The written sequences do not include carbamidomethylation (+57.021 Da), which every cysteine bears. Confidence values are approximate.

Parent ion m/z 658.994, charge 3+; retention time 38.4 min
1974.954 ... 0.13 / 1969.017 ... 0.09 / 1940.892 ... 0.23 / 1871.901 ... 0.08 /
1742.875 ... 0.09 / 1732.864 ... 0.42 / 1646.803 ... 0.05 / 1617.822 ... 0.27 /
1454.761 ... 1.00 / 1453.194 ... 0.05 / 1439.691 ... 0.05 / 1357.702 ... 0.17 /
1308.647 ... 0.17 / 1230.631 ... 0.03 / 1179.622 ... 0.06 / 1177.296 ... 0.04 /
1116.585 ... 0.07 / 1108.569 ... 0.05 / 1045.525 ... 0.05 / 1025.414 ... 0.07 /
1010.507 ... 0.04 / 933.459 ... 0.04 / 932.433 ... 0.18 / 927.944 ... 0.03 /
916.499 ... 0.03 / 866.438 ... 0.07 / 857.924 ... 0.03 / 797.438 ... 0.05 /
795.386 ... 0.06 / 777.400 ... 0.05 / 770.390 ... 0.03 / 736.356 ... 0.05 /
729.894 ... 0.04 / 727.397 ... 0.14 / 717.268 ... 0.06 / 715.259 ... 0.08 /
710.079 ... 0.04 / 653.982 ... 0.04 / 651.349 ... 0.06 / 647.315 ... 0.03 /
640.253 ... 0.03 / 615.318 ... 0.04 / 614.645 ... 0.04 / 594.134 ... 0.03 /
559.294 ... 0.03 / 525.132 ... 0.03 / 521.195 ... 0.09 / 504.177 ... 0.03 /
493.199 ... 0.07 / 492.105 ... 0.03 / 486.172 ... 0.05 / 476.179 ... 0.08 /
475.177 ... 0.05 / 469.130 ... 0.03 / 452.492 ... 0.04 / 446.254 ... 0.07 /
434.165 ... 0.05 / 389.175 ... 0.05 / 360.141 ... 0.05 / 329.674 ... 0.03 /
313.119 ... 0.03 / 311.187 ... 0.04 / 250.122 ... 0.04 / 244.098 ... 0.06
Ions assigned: 446.254 y4, 329.674 y6²⁺ +PN(deam), 795.386 y7 +H, 932.433 y8 +H, 1045.525 y9 +I, 1116.585 y10 +A, 615.318 y11²⁺ +I, 1357.702 y13 +GA, 1454.761 y14 +P, 1617.822 y15 +Y, 866.438 y16²⁺ +N, 521.195 b4, 777.400 y7-H2O, 857.924 y16-NH3²⁺, 504.177 b4-NH3, 493.199 a4, 1974.954 precursor, 389.175 internal-YPGA
Assignment: DQNYPGAIAIHHPN(deam)VAEK
Match probability: 0.95
Other possibilities: none in contention
PTMs: deamidation on N14; Formula: C87H131N25O28; Calculated monoisotopic mass: 1973.9595 Da; Intensity explained: 45%; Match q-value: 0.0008; Residues whose order the peaks leave open: D1-Q2, G6-A7, P13-N14, V15-K18

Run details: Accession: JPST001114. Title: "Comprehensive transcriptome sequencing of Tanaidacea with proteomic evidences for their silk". The biological material was derived from Zeuxo ezoensis. Transcriptomes of 23 tanaidacean crustaceans were sequenced to find silk genes, and the silk of Zeuxo ezoensis was analysed by proteomics to confirm the silk proteins. The MS part consists of one blank and five silk protein samples. Protease: trypsin. Mass spectrometer: timsTOF Pro.